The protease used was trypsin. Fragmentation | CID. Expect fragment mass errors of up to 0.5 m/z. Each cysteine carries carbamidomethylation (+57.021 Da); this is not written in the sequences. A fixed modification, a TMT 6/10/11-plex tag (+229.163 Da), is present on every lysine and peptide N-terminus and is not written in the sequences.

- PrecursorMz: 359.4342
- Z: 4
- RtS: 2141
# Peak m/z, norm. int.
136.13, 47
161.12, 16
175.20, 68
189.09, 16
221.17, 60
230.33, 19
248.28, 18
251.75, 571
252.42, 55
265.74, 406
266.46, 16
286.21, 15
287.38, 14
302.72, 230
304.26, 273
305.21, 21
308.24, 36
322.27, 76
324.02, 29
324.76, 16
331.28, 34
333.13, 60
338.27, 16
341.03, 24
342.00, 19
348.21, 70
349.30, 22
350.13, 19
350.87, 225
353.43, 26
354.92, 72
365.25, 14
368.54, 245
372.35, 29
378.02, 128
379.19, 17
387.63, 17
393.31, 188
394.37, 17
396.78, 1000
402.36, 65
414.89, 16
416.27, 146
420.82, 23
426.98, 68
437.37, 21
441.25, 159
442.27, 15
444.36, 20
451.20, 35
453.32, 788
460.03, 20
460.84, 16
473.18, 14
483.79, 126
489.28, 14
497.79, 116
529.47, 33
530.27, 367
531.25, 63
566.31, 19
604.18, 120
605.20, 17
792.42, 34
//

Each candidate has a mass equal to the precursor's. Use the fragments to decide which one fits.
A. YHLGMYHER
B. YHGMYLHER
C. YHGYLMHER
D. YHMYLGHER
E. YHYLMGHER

A. The b and y ions that match come to 21 for A, 14 for B, 15 for C, 16 for D and 15 for E.

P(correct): 0.99
What each peak is:
- y1 +R, 175.20
- y2 +E, 304.26
- y3 +H, 441.25
- y3++, 221.17
- y4 +Y, 604.18
- y5++ +M, 368.54
- y6 +G, 792.42
- y6++, 396.78
- y7++ +L, 453.32
- b1 +Y, 393.31
- b2 +H, 530.27
- b2++, 265.74
- b3++ +L, 322.27
- b4++ +G, 350.87
- b5++ +M, 416.27
- b6++ +Y, 497.79
- b7+++ +H, 378.02
- y4++ or y7+++, 302.72
- immonium Y, 136.13
- b1 iso1, 394.37
- y3 iso1, 442.27
- b2 iso1, 531.25
- y4 iso1, 605.20